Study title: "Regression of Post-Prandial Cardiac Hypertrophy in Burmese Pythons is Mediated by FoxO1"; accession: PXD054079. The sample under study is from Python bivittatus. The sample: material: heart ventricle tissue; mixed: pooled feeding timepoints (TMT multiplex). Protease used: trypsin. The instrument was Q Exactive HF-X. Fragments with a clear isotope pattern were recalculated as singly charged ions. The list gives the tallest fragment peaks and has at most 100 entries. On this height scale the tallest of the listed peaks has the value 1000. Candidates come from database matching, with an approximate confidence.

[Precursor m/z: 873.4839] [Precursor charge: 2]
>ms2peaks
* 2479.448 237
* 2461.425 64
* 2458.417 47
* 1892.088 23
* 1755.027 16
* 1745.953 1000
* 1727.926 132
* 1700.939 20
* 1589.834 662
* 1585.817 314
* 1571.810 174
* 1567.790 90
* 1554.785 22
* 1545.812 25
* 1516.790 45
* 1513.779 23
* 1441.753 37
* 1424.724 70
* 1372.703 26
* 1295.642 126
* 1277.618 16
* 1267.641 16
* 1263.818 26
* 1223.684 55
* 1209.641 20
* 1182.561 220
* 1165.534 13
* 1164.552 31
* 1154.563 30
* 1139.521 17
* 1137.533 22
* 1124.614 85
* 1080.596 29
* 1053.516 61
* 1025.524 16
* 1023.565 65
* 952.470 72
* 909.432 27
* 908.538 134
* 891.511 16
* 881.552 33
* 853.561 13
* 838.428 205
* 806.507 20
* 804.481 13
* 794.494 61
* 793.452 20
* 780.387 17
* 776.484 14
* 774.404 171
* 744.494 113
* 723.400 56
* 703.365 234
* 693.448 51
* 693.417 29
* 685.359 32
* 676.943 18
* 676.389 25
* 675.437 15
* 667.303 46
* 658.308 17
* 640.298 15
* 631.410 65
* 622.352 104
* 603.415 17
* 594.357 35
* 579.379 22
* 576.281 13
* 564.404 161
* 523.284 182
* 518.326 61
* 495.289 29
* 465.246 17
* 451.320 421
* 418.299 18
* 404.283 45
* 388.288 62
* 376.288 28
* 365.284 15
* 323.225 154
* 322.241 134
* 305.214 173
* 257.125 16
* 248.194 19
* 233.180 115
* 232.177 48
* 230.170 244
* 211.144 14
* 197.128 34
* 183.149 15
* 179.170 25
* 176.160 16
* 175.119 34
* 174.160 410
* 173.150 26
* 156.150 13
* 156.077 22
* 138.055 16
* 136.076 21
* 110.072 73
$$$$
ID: (tmtpro)-W(diox)VTDNTEIK(tmtpro) - probable
Modifications: a TMTpro tag on the N-terminus, dioxidation on W1 and a TMTpro tag on K9
Molecular formula: C65[13C]14H126N14[15N]4O25
Error: +2.3 ppm
Matched intensity: 42%
Bonds covered: 8 of 8
Protein: Titin (TTN, A0A9F5I8Y1)
Species: Python bivittatus
Residues whose order the peaks leave open: none
Fragment matches: 1745.95 parent, 451.32 y1, 1182.56 b7, 838.43 b4, 523.28 b1, 305.21 tag ion, 564.40 y2, 908.54 y5, 1295.64 b8, 622.35 b2, 1124.61 y7, 952.47 b5, 1023.57 y6, 1053.52 b6, 794.49 y4, 723.40 b3, 1223.68 y8, 693.45 y3, 594.36 a2, 1164.55 b7-H2O, 1154.56 a7, 495.29 a1, 891.51 y5-NH3, 1267.64 a8, 1025.52 a6, 675.44 y3-H2O, 776.48 y4-H2O, 1165.53 b7-NH3